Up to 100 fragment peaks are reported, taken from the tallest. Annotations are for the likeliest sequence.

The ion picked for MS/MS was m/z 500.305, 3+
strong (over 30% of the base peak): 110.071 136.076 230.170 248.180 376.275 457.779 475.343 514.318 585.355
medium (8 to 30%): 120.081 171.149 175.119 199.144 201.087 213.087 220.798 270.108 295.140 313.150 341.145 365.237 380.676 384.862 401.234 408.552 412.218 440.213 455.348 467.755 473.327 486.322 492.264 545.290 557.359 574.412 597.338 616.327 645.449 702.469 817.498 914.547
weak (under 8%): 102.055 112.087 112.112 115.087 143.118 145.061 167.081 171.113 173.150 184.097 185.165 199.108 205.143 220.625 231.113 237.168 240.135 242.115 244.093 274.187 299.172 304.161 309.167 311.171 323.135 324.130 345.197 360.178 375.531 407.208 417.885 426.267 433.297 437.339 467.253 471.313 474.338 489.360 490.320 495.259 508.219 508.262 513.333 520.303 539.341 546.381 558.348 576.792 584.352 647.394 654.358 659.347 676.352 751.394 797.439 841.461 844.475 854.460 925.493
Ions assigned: 376.275 = y1+; 475.343 = y2+; 574.412 = y3+; 645.449 = y4+; 702.469 = y5+; 817.498 = y6+; 914.547 = y7+; 457.779 = y7++; 401.234 = b2+; 514.318 = b3+; 585.355 = b4+; 797.439 = b6+; 854.460 = b7+; 925.493 = b8+; 486.322 = a3+; 557.359 = a4+; 143.118 = internal-AV-CO; 171.113 = internal-AV; 171.149 = internal-VV-CO; 199.144 = internal-VV; 213.087 = internal-PD; 244.093 = internal-DGA; 270.108 = internal-PDG; 299.172 = internal-NLA; 341.145 = internal-APDG; 440.213 = internal-PDGAV; 230.170 = whole tag
Potential peptides:
  (tmt)-GNLAPDGAVVK(tmt) (99%)
Modifications: a TMT 6/10/11-plex tag on the N-terminus and a TMT 6/10/11-plex tag on K11
Elemental formula: C61[13C]8H117N15[15N]2O19
Calculated monoisotopic mass: 1497.8921 Da
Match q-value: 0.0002
From protein: Dihydroxy-acid dehydratase (ilvD, A0A6P1ZKK4)
Residues: 380-390
Protein's organism: Oceanidesulfovibrio marinus

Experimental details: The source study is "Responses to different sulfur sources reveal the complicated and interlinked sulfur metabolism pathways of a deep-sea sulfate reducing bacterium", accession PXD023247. The sample is from Oceanidesulfovibrio marinus. The sample: run type: fraction series; strain: CS1; material: cells. The protein sample was treated with trypsin for digestion. The mass spectrometer used was Q Exactive Plus, with HCD as the fragmentation method.